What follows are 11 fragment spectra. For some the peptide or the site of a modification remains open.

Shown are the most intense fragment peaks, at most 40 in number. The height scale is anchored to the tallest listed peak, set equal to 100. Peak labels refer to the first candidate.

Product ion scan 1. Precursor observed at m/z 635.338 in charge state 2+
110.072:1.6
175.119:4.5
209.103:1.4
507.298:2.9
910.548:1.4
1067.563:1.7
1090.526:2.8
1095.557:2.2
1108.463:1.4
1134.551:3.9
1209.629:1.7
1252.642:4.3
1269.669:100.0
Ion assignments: 110.072: imm. H, 175.119: y1, 209.103: b2, 910.548: y8, 1067.563: a10, 1095.557: b10, 1269.669: precursor
Match: HAEAIQNPVIR, carrying a sodium ion in place of a proton (+21.982 Da) at an undetermined site
How sure: 40%
Alternative assignments: something unlisted, 60%

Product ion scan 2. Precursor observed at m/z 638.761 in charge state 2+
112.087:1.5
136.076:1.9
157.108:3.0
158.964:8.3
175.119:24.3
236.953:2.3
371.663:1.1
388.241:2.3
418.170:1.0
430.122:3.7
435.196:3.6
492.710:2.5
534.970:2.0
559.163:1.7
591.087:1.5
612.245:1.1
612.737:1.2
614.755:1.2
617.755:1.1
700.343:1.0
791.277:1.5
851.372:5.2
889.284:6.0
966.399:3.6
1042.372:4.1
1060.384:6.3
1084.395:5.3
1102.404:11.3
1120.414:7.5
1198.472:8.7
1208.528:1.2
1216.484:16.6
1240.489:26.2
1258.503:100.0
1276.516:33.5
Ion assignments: 112.087: imm. R-NH3, 136.076: imm. Y, 157.108: y1-H2O, 175.119: y1, 388.241: y3, 430.122: b3, 559.163: b4, 700.343: y7-H2O, 889.284: b8, 1084.395: b10-H2O, 1102.404: b10, 1276.516: precursor
Match: YEDESGADGRR with a sodium ion in place of a proton (+21.982 Da); the site is not settled
How sure: 40%
Alternative assignments: something unlisted, 60%

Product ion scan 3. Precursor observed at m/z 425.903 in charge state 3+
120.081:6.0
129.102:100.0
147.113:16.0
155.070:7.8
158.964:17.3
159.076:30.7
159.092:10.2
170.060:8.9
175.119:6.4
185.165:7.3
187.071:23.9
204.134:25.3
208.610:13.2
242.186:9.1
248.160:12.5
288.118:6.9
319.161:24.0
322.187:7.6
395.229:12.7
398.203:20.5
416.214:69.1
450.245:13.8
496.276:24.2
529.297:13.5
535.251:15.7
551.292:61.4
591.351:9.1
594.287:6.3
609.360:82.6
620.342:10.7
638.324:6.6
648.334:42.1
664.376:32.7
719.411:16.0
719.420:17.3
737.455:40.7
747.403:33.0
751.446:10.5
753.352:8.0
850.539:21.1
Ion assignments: 120.081: imm. F, 129.102: y1-H2O, 147.113: y1, 204.134: y2, 208.610: y4++, 319.161: y3, 398.203: y4-H2O, 416.214: y4, 529.297: y5, 535.251: b5, 620.342: a6, 648.334: b6, 719.411: a7, 747.403: b7
Match: KFDSGLVLPN[Deamidated]GK
How sure: 99%
Organism: Candidatus Nitrosocaldus; Residues whose order the peaks leave open: K1-G5

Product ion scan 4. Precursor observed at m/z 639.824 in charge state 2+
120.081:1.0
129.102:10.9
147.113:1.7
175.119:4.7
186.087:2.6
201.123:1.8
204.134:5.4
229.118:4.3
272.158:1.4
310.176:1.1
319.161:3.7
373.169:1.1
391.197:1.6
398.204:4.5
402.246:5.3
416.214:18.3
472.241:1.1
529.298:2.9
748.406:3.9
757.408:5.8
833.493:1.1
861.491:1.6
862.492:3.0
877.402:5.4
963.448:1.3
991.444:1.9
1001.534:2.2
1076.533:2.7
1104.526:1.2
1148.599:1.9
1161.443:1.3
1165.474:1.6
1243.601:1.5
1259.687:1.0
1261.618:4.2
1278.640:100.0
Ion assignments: 175.119: y1, 186.087: b2, 391.197: y6++, 402.246: y3, 877.402: b8, 963.448: y8-NH3, 991.444: b9, 1076.533: y9-NH3, 1104.526: b10, 1278.640: precursor
Match: GQLAQLEDNIR and a sodium ion in place of a proton (+21.982 Da), position not fixed by the fragments
How sure: 40%
Alternative assignments: something unlisted, 60%

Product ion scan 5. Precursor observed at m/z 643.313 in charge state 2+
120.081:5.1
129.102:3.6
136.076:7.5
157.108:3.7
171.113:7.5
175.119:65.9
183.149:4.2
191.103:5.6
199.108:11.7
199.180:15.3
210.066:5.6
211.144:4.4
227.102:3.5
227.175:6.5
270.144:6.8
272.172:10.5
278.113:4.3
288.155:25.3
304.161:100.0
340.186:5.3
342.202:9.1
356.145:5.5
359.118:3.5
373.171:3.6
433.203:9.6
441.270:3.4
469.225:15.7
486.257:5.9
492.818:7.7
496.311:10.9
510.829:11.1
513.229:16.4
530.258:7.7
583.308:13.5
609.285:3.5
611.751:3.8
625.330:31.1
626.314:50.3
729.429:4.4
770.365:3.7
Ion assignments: 191.103: y2, 199.180: a2, 227.175: b2, 270.144: y3-H2O, 288.155: y3, 342.202: b3, 770.365: b7
Match: IIDQDANLDPTA
How sure: 65%
Alternative assignments: something unlisted, 35%

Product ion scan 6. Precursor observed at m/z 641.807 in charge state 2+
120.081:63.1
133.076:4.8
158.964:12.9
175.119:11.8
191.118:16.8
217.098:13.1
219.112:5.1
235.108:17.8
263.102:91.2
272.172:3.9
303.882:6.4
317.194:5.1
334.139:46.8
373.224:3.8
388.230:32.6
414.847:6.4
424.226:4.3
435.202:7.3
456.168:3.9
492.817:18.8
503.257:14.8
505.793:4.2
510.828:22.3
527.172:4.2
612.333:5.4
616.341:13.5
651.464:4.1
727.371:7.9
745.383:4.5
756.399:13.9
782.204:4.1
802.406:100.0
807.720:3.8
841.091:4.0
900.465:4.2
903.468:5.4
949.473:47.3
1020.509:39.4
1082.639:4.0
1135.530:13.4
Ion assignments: 120.081: imm. F, 175.119: y1, 191.118: internal AF-CO, 219.112: internal AF, 235.108: a2, 263.102: b2, 317.194: y3, 334.139: b3, 388.230: y4, 503.257: y5, 616.341: y6, 727.371: y7-H2O, 745.383: y7, 802.406: y8, 949.473: y9, 1020.509: y10, 1135.530: y11
Match: FDAFGT[Formyl]LDAAAR
How sure: 90%
Organism: Candidatus Nitrosocaldus; Residues whose order the peaks leave open: none

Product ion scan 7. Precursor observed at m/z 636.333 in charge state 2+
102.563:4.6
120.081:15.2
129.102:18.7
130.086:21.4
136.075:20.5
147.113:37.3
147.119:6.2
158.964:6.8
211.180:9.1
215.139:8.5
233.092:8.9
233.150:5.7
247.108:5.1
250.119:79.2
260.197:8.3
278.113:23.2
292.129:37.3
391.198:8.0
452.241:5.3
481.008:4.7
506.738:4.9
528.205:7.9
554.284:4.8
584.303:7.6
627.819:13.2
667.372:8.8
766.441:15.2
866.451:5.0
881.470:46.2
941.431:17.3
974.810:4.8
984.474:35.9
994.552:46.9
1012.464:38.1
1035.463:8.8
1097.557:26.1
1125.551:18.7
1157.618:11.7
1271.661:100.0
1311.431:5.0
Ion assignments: none
Match: unassigned

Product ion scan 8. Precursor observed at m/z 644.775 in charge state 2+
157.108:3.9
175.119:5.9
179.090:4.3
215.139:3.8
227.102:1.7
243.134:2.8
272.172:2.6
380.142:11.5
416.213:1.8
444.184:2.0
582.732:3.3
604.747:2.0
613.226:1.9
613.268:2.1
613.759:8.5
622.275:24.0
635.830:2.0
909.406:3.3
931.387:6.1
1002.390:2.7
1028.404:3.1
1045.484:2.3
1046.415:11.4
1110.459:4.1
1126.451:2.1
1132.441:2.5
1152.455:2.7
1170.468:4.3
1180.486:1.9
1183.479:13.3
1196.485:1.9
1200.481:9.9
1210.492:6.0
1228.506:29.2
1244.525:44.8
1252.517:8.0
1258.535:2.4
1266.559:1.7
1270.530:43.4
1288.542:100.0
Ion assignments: none
Match: unassigned

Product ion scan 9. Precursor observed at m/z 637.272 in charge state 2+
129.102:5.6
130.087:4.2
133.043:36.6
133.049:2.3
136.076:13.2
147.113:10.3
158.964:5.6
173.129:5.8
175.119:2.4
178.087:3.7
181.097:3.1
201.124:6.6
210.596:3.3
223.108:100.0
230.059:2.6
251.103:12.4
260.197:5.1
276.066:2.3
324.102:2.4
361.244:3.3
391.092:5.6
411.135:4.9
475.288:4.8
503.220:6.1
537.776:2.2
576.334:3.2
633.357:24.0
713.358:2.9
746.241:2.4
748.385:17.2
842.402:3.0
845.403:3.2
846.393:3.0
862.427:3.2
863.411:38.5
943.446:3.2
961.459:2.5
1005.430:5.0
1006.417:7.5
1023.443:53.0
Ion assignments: 129.102: y1-H2O, 130.087: y1-NH3, 133.043: imm. C(cam), 136.076: imm. Y, 147.113: y1, 223.108: a2, 251.103: b2, 260.197: y2, 276.066: internal C[Carbamidomethyl]N[Deamidated], 324.102: internal YC[Carbamidomethyl], 361.244: y3, 391.092: internal C[Carbamidomethyl]N[Deamidated]D, 411.135: b3, 475.288: y4, 503.220: y9-H2O++, 576.334: y5, 633.357: y6, 748.385: y7, 845.403: y8-H2O, 863.411: y8, 1005.430: y9-H2O, 1006.417: y9-NH3, 1023.443: y9
Match: SYC[Carbamidomethyl]N[Deamidated]DGTNTLK
How sure: 99%
Organism: Candidatus Nitrosocaldus; Residues whose order the peaks leave open: S1-Y2

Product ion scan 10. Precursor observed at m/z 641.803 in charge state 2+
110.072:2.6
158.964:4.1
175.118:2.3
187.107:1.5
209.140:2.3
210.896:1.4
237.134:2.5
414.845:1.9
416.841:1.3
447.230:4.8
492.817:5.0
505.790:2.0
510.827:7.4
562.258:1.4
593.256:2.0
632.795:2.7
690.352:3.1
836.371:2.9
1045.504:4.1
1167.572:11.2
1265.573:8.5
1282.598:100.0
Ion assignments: 175.118: y1, 187.107: a2, 447.230: y4, 562.258: y5, 593.256: b5, 632.795: precursor-H2O++, 690.352: y6, 836.371: b7, 1167.572: y10, 1282.598: precursor
Match: DVQLDKDSNAR, carrying a sodium ion in place of a proton (+21.982 Da) at an undetermined site
How sure: 90%
Organism: Candidatus Nitrosocaldus

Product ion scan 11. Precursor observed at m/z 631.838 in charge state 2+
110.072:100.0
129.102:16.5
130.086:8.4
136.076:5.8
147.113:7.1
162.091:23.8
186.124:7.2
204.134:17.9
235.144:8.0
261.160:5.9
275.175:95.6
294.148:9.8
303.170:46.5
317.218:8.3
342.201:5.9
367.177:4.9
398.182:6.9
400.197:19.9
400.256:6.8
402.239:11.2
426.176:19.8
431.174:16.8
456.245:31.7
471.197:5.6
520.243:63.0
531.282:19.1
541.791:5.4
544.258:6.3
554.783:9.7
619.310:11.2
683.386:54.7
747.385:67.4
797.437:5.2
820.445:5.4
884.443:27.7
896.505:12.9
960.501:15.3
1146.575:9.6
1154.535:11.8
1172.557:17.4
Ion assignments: 129.102: y1-H2O, 130.086: y1-NH3, 136.076: imm. Y, 147.113: y1, 275.175: a2, 294.148: y2, 303.170: b2, 342.201: internal VEL, 402.239: b3, 456.245: y4-CH4SO, 520.243: y4, 531.282: b4, 619.310: y5, 797.437: y7-CH4SO, 896.505: y8-CH4SO, 960.501: y8
Match: [Delta:H(2)C(2)]-LYVELVPEM[Oxidation]K
How sure: 85%
Alternative assignments: something unlisted, 15%
Organism: Candidatus Nitrosocaldus; Residues whose order the peaks leave open: L1-Y2, P7-E8

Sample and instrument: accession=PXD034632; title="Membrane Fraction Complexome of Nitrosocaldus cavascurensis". Sample: Candidatus Nitrosocaldus cavascurensis. The study investigates the subunit composition of the archaeal ammonia monooxygenase (AMO) complex using blue-native PAGE complexome profiling of membrane protein complexes. This dataset covers the thermophilic ammonia-oxidizing archaeon Nitrosocaldus cavascurensis, grown as a bioreactor batch culture; selected gel bands from one membrane preparation were analysed by mass spectrometry. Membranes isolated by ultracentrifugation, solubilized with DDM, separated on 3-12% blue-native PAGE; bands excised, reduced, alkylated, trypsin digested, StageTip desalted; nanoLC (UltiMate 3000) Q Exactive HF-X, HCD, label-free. Recorded for this sample: material: cell membrane fraction; medium: freshwater medium with 1 mM ammonium chloride and 1 mM pyruvate; setting: bioreactor batch culture at 68 °C, pH 7.0; extract: n-dodecyl-beta-D-maltoside solubilized membrane proteins, blue-native PAGE gel bands. Protease for the digest: trypsin. Processing: isotope clusters collapsed and converted to charge 1; other peaks left as measured.